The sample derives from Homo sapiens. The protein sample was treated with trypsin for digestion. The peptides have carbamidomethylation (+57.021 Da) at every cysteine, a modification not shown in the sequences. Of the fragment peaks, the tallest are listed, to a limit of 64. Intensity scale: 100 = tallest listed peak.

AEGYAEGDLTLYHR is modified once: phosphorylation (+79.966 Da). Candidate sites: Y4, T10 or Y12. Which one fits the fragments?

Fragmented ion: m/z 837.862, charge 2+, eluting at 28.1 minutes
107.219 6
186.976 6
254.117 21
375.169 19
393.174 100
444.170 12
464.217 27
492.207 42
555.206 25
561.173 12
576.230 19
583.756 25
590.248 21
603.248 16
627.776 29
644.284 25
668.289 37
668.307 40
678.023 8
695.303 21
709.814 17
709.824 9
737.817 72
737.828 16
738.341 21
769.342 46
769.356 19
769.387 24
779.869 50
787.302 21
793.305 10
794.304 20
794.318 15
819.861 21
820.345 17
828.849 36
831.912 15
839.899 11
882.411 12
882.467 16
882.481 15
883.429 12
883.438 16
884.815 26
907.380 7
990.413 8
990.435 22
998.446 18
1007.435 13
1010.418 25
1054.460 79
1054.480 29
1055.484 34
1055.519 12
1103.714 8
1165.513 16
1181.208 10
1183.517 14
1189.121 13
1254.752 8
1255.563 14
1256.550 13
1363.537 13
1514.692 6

The observation of y3+ at 555.206, y4+ at 668.289 and b10+ at 1007.435 is consistent with Y12 and inconsistent with T10. The assignment to Y12 agrees with b5+ at 492.207, y4+ at 668.289 and y5+ at 769.342, while the assignment to Y4 does not. The site is Y12: AEGYAEGDLTLY[+79.9663]HR.

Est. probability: 0.99
Annotation:
737.82 → y12++
769.34 → y5+
492.21 → b5+
668.29 → y4+
828.85 → prec-H2O++
1055.48 → y8+ isotope
627.78 → y10++
1054.48 → y8+
555.21 → y3+
583.76 → y9-NH3++
603.25 → b6-H2O+
1165.51 → y9-H2O+
1183.52 → y9+
1007.44 → b10+
1363.54 → b12+
882.41 → y6+
793.31 → b8+